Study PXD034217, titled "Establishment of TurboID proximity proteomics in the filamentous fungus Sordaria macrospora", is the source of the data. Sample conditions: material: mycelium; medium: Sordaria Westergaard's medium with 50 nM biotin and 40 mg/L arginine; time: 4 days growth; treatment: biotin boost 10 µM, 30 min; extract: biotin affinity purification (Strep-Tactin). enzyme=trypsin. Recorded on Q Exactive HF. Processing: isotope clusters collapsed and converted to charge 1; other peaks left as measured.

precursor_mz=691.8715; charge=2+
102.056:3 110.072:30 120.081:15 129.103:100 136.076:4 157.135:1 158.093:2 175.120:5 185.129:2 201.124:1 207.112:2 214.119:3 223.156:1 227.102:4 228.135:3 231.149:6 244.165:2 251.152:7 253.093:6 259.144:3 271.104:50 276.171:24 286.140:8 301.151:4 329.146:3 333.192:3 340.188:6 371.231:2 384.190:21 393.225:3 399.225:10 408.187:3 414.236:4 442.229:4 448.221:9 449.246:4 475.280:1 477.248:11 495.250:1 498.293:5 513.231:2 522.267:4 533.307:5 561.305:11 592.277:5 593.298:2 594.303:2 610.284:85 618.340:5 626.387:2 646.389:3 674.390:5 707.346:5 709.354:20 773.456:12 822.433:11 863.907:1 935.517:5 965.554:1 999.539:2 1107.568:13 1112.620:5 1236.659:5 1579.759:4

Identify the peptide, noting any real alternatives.
FKGDIIVPELHD (very high, 99%)

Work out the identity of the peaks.
y2 +HD = 271.104, y3 +L = 384.190, y4 +E = 513.231, y5 +P = 610.284, y6 +V = 709.354, y7 +I = 822.433, y8 +I = 935.517, y10 +GD = 1107.568, y11++ +K = 618.340, b2 +FK = 276.171, b3 +G = 333.192, b4 +D = 448.221, b5 +I = 561.305, b6 +I = 674.390, b7 +V = 773.456, y2-H2O = 253.093, y5-H2O = 592.277, b2-NH3 = 259.144, a5 = 533.307, a6 = 646.389, int(LH-CO) = 223.156, int(PE) = 227.102, int(LH) = 251.152, int(GDI) = 286.140, int(KGD) = 301.151, int(PEL) = 340.188, int(GDII) = 399.225, int(KGDI) = 414.236, int(PELH) = 477.248, immonium E = 102.056, immonium H = 110.072, immonium F = 120.081

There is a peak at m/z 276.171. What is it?
At m/z 276.171: b2, corresponding to the first 2 residues (FK), charge 1+.

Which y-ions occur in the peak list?
y2, y3, y4, y5, y6, y7, y8, y10 and y11.

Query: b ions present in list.
b2, b3, b4, b5, b6 and b7.